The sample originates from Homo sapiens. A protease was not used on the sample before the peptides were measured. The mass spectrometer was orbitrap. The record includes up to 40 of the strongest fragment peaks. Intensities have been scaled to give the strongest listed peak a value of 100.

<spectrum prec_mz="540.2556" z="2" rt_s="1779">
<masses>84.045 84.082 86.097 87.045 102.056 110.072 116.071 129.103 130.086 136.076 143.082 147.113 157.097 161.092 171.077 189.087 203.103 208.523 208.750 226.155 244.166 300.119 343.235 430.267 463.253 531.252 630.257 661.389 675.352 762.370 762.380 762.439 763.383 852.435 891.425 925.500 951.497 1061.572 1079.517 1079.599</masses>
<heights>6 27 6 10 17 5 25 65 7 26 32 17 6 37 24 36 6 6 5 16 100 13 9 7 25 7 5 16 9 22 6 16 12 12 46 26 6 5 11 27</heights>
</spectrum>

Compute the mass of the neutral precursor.
Multiplying (m/z − 1.00728) by 2 gives a neutral mass of 1078.497 Da.

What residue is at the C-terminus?
The residue is lysine (K).

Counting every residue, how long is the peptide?
Peptide length = 10 residues.

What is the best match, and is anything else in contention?
STESNMSVPK
P(correct): 0.99

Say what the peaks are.
  244.166 y2
  129.103 y1-H2O
  891.425 y8
  161.092 a2
  189.087 b2
  84.082 imm K-NH3
  171.077 b2-H2O
  102.056 imm E
  147.113 y1
  226.155 y2-H2O
  300.119 b3-H2O
  675.352 y6
  343.235 y3
  430.267 y4
  130.086 y1-NH3
  531.252 prec-H2O^2
  762.380 y7
  84.045 imm E-H2O

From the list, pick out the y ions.
y1, y2, y3, y4, y6, y7 and y8.

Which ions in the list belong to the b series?
b2.